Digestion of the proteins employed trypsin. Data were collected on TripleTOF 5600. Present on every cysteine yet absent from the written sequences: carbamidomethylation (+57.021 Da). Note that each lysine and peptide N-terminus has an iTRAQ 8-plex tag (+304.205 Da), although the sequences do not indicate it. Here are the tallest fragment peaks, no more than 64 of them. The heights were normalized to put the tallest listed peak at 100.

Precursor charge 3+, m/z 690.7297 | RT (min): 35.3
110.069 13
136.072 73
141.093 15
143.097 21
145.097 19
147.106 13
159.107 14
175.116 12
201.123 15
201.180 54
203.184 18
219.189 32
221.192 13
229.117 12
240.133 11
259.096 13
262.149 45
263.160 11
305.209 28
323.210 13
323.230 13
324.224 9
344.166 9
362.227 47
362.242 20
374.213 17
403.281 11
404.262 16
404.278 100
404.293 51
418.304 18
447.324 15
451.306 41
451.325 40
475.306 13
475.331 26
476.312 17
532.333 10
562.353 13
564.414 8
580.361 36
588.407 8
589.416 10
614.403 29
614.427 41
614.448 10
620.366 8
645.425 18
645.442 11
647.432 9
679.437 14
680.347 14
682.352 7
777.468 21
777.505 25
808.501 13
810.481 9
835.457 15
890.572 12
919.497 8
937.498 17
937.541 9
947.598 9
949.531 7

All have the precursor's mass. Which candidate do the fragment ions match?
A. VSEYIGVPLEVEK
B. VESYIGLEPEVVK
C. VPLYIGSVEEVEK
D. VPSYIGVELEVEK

C
The matched b and y ions number 5 for A, 3 for B, 9 for C and 4 for D.

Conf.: 0.99
Ions assigned:
  451.33 y(1)
  580.36 y(2)
  679.44 y(3)
  937.50 y(5)
  404.28 b(1)
  614.43 b(3)
  777.47 b(4)
  890.57 b(5)
  947.60 b(6)
  562.35 y(2)-H2O
  919.50 y(5)-H2O
  374.21 int PLY